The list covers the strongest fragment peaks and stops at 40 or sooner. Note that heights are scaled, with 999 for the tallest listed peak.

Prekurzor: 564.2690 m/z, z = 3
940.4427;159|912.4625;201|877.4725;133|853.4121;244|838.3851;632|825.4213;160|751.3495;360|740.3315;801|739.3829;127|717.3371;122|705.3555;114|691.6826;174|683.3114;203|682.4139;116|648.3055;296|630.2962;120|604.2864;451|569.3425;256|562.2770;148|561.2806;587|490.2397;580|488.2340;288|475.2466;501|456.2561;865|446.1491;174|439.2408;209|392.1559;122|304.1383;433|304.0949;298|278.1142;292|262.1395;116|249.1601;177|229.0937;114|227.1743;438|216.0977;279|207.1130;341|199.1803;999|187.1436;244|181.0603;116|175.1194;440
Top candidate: (+57.02)-RPQEDGISFEYHR
ID confidence: 0.60
Assigned peaks:
940.4427;159 b8|912.4625;201 ?|877.4725;133 ?|853.4121;244 b7|838.3851;632 y6|825.4213;160 a7|751.3495;360 y5|740.3315;801 b6|739.3829;127 ?|717.3371;122 ?|705.3555;114 ?|691.6826;174 ?|683.3114;203 b5|682.4139;116 ?|648.3055;296 ?|630.2962;120 ?|604.2864;451 y4|569.3425;256 ?|562.2770;148 ?|561.2806;587 ?|490.2397;580 ?|488.2340;288 ?|475.2466;501 y3|456.2561;865 ?|446.1491;174 ?|439.2408;209 b3|392.1559;122 ?|304.1383;433 ?|304.0949;298 ?|278.1142;292 ?|262.1395;116 ?|249.1601;177 ?|229.0937;114 ?|227.1743;438 ?|216.0977;279 ?|207.1130;341 ?|199.1803;999 ?|187.1436;244 ?|181.0603;116 ?|175.1194;440 y1

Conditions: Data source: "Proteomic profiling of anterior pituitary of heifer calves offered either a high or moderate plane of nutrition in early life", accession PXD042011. The biological material was derived from Bos taurus. Conditions of this sample: material: anterior pituitary; time: 21 weeks of age. The proteins had been digested by trypsin. Which instrument and fragmentation? Q Exactive HF and HCD.